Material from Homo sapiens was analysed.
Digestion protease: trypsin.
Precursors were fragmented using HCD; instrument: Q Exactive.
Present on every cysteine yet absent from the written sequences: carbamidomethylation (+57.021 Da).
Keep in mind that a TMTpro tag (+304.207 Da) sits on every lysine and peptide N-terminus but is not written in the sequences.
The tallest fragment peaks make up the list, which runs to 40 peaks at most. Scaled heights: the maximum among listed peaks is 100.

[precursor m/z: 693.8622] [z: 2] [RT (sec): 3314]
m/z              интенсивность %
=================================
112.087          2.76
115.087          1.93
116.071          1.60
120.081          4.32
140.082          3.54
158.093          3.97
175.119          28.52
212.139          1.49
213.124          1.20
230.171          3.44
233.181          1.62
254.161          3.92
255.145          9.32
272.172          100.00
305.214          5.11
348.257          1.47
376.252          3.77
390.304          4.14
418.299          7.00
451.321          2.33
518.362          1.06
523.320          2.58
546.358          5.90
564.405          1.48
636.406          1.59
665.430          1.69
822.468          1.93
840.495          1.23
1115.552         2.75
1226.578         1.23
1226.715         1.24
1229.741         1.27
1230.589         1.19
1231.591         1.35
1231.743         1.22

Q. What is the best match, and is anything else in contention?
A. LQFFCDPR
Posterior probability: 95%

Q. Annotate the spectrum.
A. 272.172 y2; 175.119 y1; 255.145 y2-NH3; 418.299 b1; 546.358 b2; 305.214 cleaved tag; 120.081 imm. F; 390.304 a1; 158.093 y1-NH3; 254.161 y2-H2O; 112.087 imm. R-NH3; 1115.552 b6; 665.430 a3; 840.495 b4; 518.362 a2

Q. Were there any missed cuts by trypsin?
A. Missed cleavages: none.